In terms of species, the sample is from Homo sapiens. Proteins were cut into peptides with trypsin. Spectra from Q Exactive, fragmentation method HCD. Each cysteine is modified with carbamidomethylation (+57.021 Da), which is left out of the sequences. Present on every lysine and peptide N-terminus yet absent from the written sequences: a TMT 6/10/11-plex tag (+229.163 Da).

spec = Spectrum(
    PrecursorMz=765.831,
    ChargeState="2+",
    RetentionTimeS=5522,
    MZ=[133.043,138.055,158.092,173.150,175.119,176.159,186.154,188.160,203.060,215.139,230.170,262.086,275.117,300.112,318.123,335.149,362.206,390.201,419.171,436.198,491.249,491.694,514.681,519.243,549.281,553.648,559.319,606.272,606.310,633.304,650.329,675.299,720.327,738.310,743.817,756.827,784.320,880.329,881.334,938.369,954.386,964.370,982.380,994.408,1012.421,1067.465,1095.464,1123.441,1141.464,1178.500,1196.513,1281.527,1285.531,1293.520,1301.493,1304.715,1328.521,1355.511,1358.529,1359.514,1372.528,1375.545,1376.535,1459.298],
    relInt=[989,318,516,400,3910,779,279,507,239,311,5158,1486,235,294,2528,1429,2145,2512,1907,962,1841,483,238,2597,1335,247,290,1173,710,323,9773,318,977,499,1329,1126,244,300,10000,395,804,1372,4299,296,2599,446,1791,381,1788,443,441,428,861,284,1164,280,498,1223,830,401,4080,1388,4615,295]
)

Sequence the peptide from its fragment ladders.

The precursor has m/z 765.831 and charge 2+, which gives a neutral mass of 1529.647 Da.

Take water plus a proton (19.018) as the start and read the y series from the C-terminus:
y1 175.119: +156.101 = R
y2 335.149: +160.030 = C(+57.02)
y3 436.198: +101.049 = T
y4 549.281: +113.083 = L/I
y5 650.329: +101.048 = T
y? 1012.421: +362.092 = a gap that this step does not resolve
y? 1141.464: +129.043 = E
MH+ exceeds the last y ion by 389.19, corresponding to C(+57.02) with the terminal +229.16

From the N-terminus, the b series, with one proton (1.007) as its origin:
b1 390.201: +389.194 = C(+57.02) with the terminal +229.16
b2 519.243: +129.042 = E
b3 606.272: +87.029 = S
b5 881.334: +275.062 = a gap, perhaps C(+57.02) + D
b6 982.380: +101.046 = T
b7 1095.464: +113.084 = L/I
b8 1196.513: +101.049 = T
(MH+ - H2O) less the final b ion: 316.13 = a gap, perhaps C(+57.02) + R

These singly charged ions give only part of the sequence: CES[275.062 Da]TLTCR. L stands for leucine or isoleucine, which have the same mass.

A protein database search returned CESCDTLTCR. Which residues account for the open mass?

C[+57.0215]D weighs 275.058, for the gap of 275.062.
Its calculated mass is 1529.648 Da, and the precursor gives 1529.647.

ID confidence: 0.99
What each peak is:
mz,ion
175.119,y1
335.149,y2
436.198,y3
549.281,y4
650.329,y5
1012.421,y8
1141.464,y9
390.201,b1
519.243,b2
606.272,b3
881.334,b5
982.380,b6
1095.464,b7
1196.513,b8
158.092,y1-17
318.123,y2-17
419.171,y3-17
633.304,y5-17
994.408,y8-18
1123.441,y9-18
964.370,b6-18
1178.500,b8-18
362.206,a1
491.249,a2
954.386,a6
1067.465,a7
756.827,parent-18(2+)
215.139,int(TL)
262.086,int(TC)
133.043,C(cam) immonium
230.170,cleaved tag